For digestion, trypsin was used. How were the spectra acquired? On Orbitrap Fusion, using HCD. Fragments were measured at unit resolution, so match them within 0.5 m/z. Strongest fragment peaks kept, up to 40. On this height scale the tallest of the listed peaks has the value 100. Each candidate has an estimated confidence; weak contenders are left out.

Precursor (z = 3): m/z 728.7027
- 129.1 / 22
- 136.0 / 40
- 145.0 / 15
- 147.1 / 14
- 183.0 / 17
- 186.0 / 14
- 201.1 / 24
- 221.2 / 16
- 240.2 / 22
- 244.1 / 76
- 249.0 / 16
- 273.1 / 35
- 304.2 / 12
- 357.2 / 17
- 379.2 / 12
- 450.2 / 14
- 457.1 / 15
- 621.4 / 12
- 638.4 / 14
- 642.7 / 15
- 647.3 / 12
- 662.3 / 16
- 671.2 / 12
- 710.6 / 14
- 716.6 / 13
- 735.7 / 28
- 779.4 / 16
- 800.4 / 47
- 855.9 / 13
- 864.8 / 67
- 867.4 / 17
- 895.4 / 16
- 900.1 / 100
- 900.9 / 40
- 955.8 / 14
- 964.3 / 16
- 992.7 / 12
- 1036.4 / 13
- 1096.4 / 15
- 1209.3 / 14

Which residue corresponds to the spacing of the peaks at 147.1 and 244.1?
The gap comes to 97.0. The residue that fits is proline (P), residue mass 97.1.

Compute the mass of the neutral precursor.
It comes to 2183.086 Da, via (m/z − 1.00728) × 3.

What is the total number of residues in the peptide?
It contains 20 residues.

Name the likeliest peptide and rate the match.
(ac)-ASGQAEEFRPVELGGQELPK (confidence 99%)

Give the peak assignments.
900.1 y16++ | 244.1 y2 | 864.8 y15++ | 735.7 y13++ | 201.1 b2 | 240.2 b3-H2O | 129.1 y1-H2O | 357.2 y3 | 183.0 b2-H2O | 964.3 y17++ | 662.3 y12++ or y18+++ | 457.1 b5 | 147.1 y1 | 1036.4 y19++ | 992.7 y18++ | 671.2 y6

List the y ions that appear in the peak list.
y1, y2, y3, y6, y13, y15, y16, y17, y18 and y19.

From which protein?
MGC68514 protein (tprg1.L, Q6P416), residues 2 to 21.